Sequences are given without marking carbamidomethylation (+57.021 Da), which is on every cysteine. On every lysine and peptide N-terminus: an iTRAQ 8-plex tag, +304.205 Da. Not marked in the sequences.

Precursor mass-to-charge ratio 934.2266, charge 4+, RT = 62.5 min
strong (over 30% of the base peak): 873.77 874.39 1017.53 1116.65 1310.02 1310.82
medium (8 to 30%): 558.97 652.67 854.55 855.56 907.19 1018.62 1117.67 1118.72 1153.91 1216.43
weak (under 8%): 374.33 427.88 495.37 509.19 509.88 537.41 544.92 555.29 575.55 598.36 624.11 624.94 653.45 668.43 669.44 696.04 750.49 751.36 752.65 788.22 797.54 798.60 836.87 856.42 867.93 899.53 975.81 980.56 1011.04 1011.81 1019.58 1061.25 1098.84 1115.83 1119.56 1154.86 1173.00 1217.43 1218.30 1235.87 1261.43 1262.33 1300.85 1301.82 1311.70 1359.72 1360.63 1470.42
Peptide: SYIEGYVPSQADVAVFEAISGPPPADLCHALR
Confidence: near certain
Alternative assignments: none
Monoisotopic mass: 3732.8765 Da | Share of listed intensity explained: 60% | Cleavages seen: 11 of 31 | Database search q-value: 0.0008
Labelled peaks: 558.97 -> b7++, 624.11 -> y11++, 652.67 -> y12++, 668.43 -> b3, 696.04 -> y13++, 750.49 -> b11++, 797.54 -> b4, 798.60 -> b4 iso1, 854.55 -> b5, 855.56 -> b5 iso1, 873.77 -> y25+++, 975.81 -> y18++, 1017.53 -> b6, 1018.62 -> b6 iso1, 1116.65 -> b7, 1117.67 -> b7 iso1, 1153.91 -> y22++, 1216.43 -> b20++, 1310.02 -> y25++

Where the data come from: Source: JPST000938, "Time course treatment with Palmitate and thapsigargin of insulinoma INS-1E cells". Source organism: Rattus rattus. Peptides were produced with trypsin as the protease. Mass spectrometer LTQ Orbitrap Velos, fragmentation CID. Fragment tolerance: 0.5 m/z.